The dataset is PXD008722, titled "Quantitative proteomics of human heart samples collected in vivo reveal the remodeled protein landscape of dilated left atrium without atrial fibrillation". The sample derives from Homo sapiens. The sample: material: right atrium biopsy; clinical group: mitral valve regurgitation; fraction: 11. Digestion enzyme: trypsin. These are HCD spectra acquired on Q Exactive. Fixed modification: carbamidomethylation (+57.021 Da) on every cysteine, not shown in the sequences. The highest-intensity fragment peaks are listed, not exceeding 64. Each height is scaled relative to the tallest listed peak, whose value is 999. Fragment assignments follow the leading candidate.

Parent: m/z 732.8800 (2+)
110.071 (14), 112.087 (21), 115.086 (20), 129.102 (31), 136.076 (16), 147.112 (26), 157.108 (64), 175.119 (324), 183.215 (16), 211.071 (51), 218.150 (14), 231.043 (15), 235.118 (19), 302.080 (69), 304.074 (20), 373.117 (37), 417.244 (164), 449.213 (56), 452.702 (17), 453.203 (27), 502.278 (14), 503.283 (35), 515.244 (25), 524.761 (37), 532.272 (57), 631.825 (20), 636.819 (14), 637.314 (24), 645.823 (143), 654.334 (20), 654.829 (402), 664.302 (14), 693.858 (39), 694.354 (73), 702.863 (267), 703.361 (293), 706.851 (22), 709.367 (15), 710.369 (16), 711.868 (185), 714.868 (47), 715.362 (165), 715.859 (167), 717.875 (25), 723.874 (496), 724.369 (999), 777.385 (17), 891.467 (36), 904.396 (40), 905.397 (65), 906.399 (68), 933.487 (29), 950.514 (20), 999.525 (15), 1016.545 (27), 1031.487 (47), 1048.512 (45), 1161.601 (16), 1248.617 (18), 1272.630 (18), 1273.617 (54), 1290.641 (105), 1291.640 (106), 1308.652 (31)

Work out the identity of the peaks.
175.12 y1 +R; 417.24 y3 +LE; 532.27 y4 +D; 1016.55 y8; 1308.65 y10 +YE; 654.83 y10^2; 449.21 b3 +RYE; 664.30 b5 +SQ; 777.39 b6 +L; 933.49 b7 +R; 1048.51 b8 +D; 524.76 b8^2; 1161.60 b9 +L; 1290.64 b10 +E; 645.82 b10^2; 157.11 y1-H2O; 515.24 y4-NH3; 999.53 y8-NH3; 1031.49 b8-NH3; 1272.63 b10-H2O; 1273.62 b10-NH3; 636.82 b10-H2O^2; 637.31 b10-NH3^2; 723.87 parent-H2O^2; 724.37 parent-NH3^2; 112.09 imm. R-NH3; 136.08 imm. Y; 1291.64 b10 13C

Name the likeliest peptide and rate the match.
1) RYESQLRDLER: 99%

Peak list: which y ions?
y1, y3, y4, y8 and y10.

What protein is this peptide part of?
Prefoldin subunit 6 (PFDN6, O15212), residues 89 to 99.

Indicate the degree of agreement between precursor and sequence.
Expected m/z 732.8813; deviation -1.8 ppm.

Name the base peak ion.
That peak, m/z 724.369, is parent-NH3^2: the whole peptide after loss of ammonia.